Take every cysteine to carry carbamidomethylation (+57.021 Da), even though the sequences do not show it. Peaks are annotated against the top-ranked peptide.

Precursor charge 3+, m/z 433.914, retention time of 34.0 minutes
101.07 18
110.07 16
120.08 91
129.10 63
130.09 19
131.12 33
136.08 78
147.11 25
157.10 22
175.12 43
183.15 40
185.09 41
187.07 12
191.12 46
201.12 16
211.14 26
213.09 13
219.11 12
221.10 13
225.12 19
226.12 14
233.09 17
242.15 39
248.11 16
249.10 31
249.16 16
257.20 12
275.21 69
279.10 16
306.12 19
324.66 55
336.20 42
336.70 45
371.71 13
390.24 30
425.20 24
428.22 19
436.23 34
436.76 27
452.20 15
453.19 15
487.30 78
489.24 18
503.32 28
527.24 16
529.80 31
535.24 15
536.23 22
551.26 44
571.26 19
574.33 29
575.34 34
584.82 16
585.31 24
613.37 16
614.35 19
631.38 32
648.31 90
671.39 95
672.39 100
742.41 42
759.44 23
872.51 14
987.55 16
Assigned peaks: 101.07 -> imm(Q), 129.10 -> y1-18, 130.09 -> y1-17, 147.11 -> y1, 225.12 -> b2-17, 242.15 -> b2, 257.20 -> y2-18, 275.21 -> y2, 371.71 -> y6-17^2, 390.24 -> y3, 428.22 -> b4, 436.76 -> y7^2, 503.32 -> y4, 529.80 -> y9^2, 584.82 -> y10-18^2, 585.31 -> y10-17^2, 613.37 -> y5-18, 614.35 -> y5-17, 631.38 -> y5, 742.41 -> y6-17, 759.44 -> y6, 872.51 -> y7, 987.55 -> y8
Plausible peptides:
- LQADLQQLDKK (very strong)
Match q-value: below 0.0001; From protein: Transmembrane protein (TGME49_205360, S8GDT3); Taxon: Toxoplasma gondii; Measured neutral mass: 1298.720 Da

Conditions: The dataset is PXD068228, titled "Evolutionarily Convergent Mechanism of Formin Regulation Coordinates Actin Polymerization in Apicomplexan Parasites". Origin (species): Toxoplasma gondii ME49. Sample conditions: strain: ME49; extract: in-gel tryptic digest. Proteins were proteolysed with trypsin. The spectra were recorded on Orbitrap Eclipse.